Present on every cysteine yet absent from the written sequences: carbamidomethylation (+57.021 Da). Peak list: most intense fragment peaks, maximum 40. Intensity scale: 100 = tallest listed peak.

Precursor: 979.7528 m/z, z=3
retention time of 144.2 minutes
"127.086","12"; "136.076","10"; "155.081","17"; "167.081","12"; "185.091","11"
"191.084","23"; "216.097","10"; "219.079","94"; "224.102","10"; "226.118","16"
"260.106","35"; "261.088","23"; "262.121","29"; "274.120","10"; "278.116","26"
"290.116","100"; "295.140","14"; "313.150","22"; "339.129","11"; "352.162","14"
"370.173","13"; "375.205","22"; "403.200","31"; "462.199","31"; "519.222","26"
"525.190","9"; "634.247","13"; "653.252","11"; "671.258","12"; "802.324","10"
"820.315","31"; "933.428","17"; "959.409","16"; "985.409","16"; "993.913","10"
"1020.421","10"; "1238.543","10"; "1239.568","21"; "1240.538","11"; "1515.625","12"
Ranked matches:
* M(ox)AAISESNINLCGSHCGVSIGEDGPSQM (prob. 90%)
Modifications: oxidation on M1; Formula: C116H189N35O46S4; Theoretical neutral mass: 2936.2409 Da; Bond coverage: 10 of 27; Protein match: Transketolase (TKT, P29401); Location: 402-429; Taxon: Homo sapiens; Measured neutral mass: 2936.237 Da; Order not fixed by the main ion series: M1-A2, S5-I9, N10-V18, S19-I20, G21-E22, P25-S26, Q27-M28
Peaks accounted for: {"b3": 290.116, "b2": 219.079, "y2-H2O": 260.106, "b4": 403.200, "y4": 462.199, "y8": 820.315, "a3": 262.121, "y5": 519.222, "y2": 278.116, "y2-NH3": 261.088, "a2": 191.084, "a4": 375.205, "int(PSQ)": 313.150, "b9": 933.428, "b2-CH4SO": 155.081, "b18++": 959.409, "b3-CH4SO": 226.118, "int(PSQ-H2O)": 295.140, "int(GPSQ)": 370.173, "y6": 634.247, "int(PS-H2O)": 167.081, "int(PS)": 185.091, "int(LC)": 274.120, "b24++": 1238.543, "int(SQ)": 216.097, "b19-H2O++": 993.913, "y10": 1020.421}

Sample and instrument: The analysed material came from Homo sapiens. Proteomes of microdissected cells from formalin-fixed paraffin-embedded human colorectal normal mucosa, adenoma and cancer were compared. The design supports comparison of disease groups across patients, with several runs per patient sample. Sample details: material: colorectal tissue, microdissected cells (FFPE); clinical group: cancer. Peptides were fragmented with HCD.